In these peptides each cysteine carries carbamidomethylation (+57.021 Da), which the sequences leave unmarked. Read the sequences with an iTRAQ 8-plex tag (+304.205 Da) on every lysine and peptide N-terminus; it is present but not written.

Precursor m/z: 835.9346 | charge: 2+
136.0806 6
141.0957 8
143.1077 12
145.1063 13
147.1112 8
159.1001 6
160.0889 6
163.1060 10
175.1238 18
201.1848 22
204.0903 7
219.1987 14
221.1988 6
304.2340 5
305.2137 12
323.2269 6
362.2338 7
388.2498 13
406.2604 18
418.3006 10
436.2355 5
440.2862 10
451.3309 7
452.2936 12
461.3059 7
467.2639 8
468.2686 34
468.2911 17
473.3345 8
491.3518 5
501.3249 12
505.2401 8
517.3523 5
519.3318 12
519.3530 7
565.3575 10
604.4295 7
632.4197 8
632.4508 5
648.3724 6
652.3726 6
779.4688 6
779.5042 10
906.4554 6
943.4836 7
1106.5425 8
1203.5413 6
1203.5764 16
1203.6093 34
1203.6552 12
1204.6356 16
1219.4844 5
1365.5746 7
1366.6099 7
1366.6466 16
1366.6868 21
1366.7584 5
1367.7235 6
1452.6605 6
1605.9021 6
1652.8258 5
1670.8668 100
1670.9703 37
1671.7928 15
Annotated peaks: 436.2355 (y3); 906.4554 (y7); 1106.5425 (y9); 1203.6093 (y10); 468.2686 (b1); 652.3726 (b3); 440.2862 (a1); 305.2137 (tag ion)
Top hit: YPSLNVQENFR
Confidence: probable, 90%
Chemical formula: C68[13C]7H115N20[15N]O22 | Error: -11.0 ppm | Matched intensity: 15% | From protein: Porphobilinogen deaminase, chloroplastic (Ahy_B05g078829, A0A444Z848) | Taxon: Arachis hypogaea | Observed mass: 1669.855 Da

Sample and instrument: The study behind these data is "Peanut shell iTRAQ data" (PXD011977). In terms of species, the sample is from Arachis hypogaea. Experimental condition: run type: fraction series; material: shell; extract: high-pH reversed-phase peptide fraction; itraq channels: mixed treatment conditions. Digestion protease: trypsin. Measurements were performed with TripleTOF 5600 as the instrument.